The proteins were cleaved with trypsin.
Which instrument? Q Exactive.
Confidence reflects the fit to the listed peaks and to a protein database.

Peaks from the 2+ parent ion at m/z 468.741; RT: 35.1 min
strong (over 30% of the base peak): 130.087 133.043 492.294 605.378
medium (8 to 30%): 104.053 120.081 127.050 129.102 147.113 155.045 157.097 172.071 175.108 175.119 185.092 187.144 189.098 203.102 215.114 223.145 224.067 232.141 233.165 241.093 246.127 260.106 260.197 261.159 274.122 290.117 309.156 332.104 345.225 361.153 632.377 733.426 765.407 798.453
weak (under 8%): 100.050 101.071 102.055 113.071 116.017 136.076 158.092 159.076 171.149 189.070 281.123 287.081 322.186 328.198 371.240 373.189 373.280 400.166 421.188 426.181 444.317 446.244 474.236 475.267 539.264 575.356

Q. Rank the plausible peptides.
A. GNC(cam)IFIGR (confidence 99%)

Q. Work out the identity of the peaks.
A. 175.119 y1; 232.141 y2; 345.225 y3; 492.294 y4; 605.378 y5; 765.407 y6; 172.071 b2; 332.104 b3; 158.092 y1-NH3; 215.114 y2-NH3; 328.198 y3-NH3; 475.267 y4-NH3; 155.045 b2-NH3; 421.188 int C(cam)IF; 120.081 immonium F; 133.043 immonium C(cam)
Looks chimeric with: TTTGMALLK (2+, m/z 468.27): 147.113 y1; 203.102 b2; 260.197 y2; 373.280 y3; 444.317 y4; 575.356 y5; 632.377 y6; 733.426 y7